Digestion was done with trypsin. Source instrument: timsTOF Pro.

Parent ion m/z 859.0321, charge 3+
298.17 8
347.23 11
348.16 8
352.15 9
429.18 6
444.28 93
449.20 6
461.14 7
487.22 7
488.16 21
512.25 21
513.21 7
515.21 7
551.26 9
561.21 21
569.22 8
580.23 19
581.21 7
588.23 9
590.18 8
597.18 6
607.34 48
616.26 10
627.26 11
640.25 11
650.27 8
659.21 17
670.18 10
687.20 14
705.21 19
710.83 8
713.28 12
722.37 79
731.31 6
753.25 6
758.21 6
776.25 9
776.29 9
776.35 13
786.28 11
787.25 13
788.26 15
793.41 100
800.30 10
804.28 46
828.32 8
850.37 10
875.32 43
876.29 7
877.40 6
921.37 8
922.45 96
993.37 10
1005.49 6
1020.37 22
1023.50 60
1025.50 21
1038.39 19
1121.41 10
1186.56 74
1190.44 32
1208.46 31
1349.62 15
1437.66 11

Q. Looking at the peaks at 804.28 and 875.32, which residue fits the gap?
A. The separation is 71.04, consistent with alanine (A) at residue mass 71.04.

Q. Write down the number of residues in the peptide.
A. A total of 22 residues.

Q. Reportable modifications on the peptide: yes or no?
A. Yes, as follows: carbamidomethylation on C2.

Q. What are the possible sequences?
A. GC[Carbamidomethyl]NEEDVAYTSYYTEADYPVTK
Confidence: firm
Other possibilities: none close

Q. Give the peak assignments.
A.
298.17 internal-PVT
352.15 internal-YTS
444.28 y4+
449.20 internal-DVAY
461.14 b4+
488.16 internal-NEED
512.25 y9++
515.21 internal-YTSY
607.34 y5+
687.20 b6-H2O+
705.21 b6+
722.37 y6+
776.29 a7+
787.25 b7-NH3+
793.41 y7+
804.28 b7+
875.32 b8+
877.40 y15-H2O++
922.45 y8+
1005.49 y9-H2O+
1020.37 b9-H2O+
1023.50 y9+
1038.39 b9+
1121.41 b10-H2O+
1186.56 y10+
1208.46 b11-H2O+
1349.62 y11+

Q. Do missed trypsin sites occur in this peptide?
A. No missed sites.